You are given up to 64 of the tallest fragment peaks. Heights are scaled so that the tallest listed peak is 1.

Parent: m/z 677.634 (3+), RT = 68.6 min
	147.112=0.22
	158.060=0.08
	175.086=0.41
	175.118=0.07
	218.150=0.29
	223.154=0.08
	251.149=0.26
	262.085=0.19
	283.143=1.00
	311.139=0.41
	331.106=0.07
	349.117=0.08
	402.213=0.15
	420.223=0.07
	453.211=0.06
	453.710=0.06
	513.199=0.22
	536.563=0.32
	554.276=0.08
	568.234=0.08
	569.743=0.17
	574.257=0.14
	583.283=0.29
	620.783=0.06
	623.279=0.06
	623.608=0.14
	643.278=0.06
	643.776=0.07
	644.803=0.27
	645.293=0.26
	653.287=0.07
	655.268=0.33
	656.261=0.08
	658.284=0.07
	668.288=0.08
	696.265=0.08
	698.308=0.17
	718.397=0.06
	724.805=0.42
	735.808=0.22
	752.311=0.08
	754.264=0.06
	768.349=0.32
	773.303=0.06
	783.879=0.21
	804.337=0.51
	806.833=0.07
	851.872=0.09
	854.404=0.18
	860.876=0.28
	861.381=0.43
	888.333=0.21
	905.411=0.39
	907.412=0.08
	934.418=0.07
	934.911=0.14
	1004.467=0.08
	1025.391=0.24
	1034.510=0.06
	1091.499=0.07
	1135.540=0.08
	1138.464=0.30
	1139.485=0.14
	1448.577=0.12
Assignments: y1 +K at 147.112, y2 +A at 218.150, y3 +W(ox) at 420.223, y4 +Y at 583.283, y5 +D at 698.308, y7 +GV at 854.404, y10^2 +RDD at 620.783, y12^2 +DD at 735.808, y13^2 +H at 804.337, y13^3 at 536.563, y14^2 +L at 860.876, y14^3 at 574.257, y15^2 +F at 934.418, y15^3 at 623.279, b2 +YF at 311.139, b12^2 at 724.805, y3-H2O at 402.213, y14-H2O^2 at 851.872, b11-H2O^2 at 658.284, a2 at 283.143, y14^2 M+1 at 861.381, y15^2 M+1 at 934.911
Call: YFLHDDRDDGVDYW(ox)AK - good
Theoretical neutral mass: 2029.8806 Da
Matched intensity: 48%
Bonds covered: 11 of 15
Protein match: Bcl-2-associated transcription factor 1 (BCLAF1, Q9NYF8)
Position in protein: 846-861
Organism: Homo sapiens

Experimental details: The origin of the sample is Homo sapiens. Sample details: strain: HEK293T; material: cells (anti-FLAG immunoprecipitate); time: 48 h after transfection; extract: glycine eluate, trypsin digest. For digestion, trypsin was used. Instrument: Q Exactive, HCD.